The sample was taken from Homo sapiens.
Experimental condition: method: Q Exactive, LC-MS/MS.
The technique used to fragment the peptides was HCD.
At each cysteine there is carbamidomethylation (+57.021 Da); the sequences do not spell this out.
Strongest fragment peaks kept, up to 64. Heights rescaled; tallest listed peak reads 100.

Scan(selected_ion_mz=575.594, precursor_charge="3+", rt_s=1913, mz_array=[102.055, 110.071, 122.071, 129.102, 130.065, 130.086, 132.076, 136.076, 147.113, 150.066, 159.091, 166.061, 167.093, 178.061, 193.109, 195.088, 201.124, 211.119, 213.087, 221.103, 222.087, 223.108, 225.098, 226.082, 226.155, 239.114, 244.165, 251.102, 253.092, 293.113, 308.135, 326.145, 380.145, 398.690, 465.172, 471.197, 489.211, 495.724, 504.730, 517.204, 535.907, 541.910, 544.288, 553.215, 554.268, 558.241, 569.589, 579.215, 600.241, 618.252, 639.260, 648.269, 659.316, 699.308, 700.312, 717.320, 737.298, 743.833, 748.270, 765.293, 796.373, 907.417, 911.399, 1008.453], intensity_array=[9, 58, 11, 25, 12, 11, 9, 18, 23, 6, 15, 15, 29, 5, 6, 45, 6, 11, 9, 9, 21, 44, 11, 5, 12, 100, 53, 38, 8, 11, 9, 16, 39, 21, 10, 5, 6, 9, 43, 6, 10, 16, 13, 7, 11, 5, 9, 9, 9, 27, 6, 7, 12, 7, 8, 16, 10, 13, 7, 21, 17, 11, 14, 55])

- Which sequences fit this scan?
  THSYEVPDHDNWPK, probability 0.99

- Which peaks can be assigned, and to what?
  102.055 → Imm-E
110.071 → Imm-H
129.102 → y1-H2O
130.086 → y1-NH3
136.076 → Imm-Y
147.113 → y1
159.091 → Imm-W
211.119 → a2
213.087 → internal PD
221.103 → b2-H2O
223.108 → internal SY-CO
225.098 → internal HS
226.155 → y2-H2O
239.114 → b2
244.165 → y2
251.102 → internal SY
253.092 → internal DH
293.113 → internal YE
308.135 → b3-H2O
326.145 → b3
380.145 → internal SYE
398.690 → y6 2+
465.172 → internal PDHD
471.197 → b4-H2O
489.211 → b4
495.724 → y8-H2O 2+
504.730 → y8 2+
517.204 → internal HSYE
541.910 → y13 3+
544.288 → y4
553.215 → internal HDNW
554.268 → y9 2+
569.589 → precursor-H2O 3+
579.215 → internal PDHDN
600.241 → b5-H2O
618.252 → b5
639.260 → b11-H2O 2+
648.269 → b11 2+
659.316 → y5
699.308 → b6-H2O
700.312 → y11 2+
717.320 → b6
743.833 → y12 2+
765.293 → internal PDHDNW
796.373 → y6
911.399 → y7
1008.453 → y8